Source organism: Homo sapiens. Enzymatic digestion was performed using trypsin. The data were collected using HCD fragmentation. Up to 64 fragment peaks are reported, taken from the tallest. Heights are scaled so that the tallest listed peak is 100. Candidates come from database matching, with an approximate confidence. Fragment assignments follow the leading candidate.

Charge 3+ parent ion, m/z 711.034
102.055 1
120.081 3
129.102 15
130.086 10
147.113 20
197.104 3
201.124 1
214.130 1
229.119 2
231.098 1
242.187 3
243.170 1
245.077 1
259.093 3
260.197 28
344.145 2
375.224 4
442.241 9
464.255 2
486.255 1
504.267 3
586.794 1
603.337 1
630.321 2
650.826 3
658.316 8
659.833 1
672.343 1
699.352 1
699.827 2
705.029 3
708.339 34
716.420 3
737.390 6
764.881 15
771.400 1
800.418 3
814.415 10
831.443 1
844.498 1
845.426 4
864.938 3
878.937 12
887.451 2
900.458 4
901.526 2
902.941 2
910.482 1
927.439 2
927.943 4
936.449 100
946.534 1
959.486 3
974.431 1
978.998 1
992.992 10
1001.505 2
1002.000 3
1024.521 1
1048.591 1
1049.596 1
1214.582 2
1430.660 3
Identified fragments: imm(E) 102.055, y1-H2O 129.102, y1-NH3 130.086, y1 147.113, b2-NH3 197.104, internal-LD-CO 201.124, b2 214.130, internal-LD 229.119, y2-H2O 242.187, y2-NH3 243.170, internal-ED 245.077, y2 260.197, internal-VED 344.145, y3 375.224, b4 442.241, b8²⁺ 464.255, y4-H2O 486.255, y4 504.267, b10²⁺ 586.794, y5 603.337, a6 630.321, b11²⁺ 650.826, b6 658.316, b12-NH3²⁺ 699.827, prec-H2O³⁺ 705.029, b12²⁺ 708.339, y6 716.420, y12²⁺ 737.390, b13²⁺ 764.881, b7 771.400, b14²⁺ 814.415, y7 831.443, y14²⁺ 845.426, b15²⁺ 878.937, y15²⁺ 902.941, b8-NH3 910.482, b16-H2O²⁺ 927.439, b16-NH3²⁺ 927.943, b16²⁺ 936.449, b17²⁺ 992.992, b9-NH3 1024.521
Proposed sequence: GRLDSELRNMQDLVEDLK - 0.99
Elemental formula: C88H151N27O32S | Explained intensity: 89% | Bond coverage: 14 of 17 | Precursor neutral mass: 2130.080 Da | Residues the ladder does not order: G1-R2, S5-E6, N9-M10